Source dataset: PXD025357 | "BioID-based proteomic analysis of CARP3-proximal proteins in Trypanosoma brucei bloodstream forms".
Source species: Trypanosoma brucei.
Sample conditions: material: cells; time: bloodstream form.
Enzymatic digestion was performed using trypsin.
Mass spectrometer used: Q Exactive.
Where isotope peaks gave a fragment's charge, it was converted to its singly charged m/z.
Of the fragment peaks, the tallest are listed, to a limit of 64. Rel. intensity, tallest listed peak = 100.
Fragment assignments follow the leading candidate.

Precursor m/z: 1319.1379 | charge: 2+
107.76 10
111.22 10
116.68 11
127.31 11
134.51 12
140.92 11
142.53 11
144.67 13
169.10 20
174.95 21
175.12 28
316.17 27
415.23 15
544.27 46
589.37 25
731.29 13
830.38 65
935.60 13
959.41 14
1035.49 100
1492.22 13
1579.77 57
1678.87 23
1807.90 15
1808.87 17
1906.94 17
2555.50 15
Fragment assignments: 175.12: y1, 589.37: y5, 1035.49: y9, 1579.77: y14, 1678.87: y15, 1807.90: y16, 1906.94: y17, 731.29: b8, 830.38: b9, 959.41: b10, 169.10: internal PA, 316.17: internal PAF, 415.23: internal PAFV, 544.27: internal PAFVE
Possible peptides:
1. GADGDPAFVEVFNGLISDEDTLVTR | 90%
PTMs: none | Molecular formula: C115H177N29O42 | Calculated mass: 2636.2606 Da | Matched intensity: 73% | Backbone bonds with an ion: 7 of 24 | From protein: Flagellar attachment zone protein 1 conserved domain-containing protein (1F7.250, Q586D0) | Location: 1522-1546 | Precursor neutral mass: 2636.261 Da | Residues the ladder does not order: G1-F8, F12-I16, S17-D20, T21-T24